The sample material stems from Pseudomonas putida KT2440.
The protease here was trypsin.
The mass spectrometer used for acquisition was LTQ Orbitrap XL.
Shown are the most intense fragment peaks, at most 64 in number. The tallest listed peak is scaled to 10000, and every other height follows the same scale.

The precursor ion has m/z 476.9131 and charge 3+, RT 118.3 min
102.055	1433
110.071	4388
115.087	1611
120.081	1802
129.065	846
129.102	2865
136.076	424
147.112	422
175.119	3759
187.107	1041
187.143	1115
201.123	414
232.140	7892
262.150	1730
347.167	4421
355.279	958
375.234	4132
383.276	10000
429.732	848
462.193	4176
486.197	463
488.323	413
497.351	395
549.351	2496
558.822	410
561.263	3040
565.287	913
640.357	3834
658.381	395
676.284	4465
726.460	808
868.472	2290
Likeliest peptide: RIIPC[+57.0215]LDVDN[+0.9840]GR
ID confidence: 0.99
Modified residues: carbamidomethylation on C5 and deamidation on N10
Monoisotopic mass: 1427.7191 Da
Mass error: -1.1 ppm
Matched intensity: 60%
Cleavages seen: 8 of 11
From protein: Imidazole glycerol phosphate synthase subunit HisF (hisF, Q88R41)
Neutral mass: 1427.717 Da
Order taken from the database: R1-I3, P4-C5
Fragment ions: 175.12 [y1 +R]; 232.14 [y2 +G]; 347.17 [y3 +N[+0.9840]]; 462.19 [y4 +D]; 561.26 [y5 +V]; 676.28 [y6 +D]; 383.28 [b3 +RII]; 640.36 [b5 +PC[+57.0215]]; 868.47 [b7 +LD]; 355.28 [a3]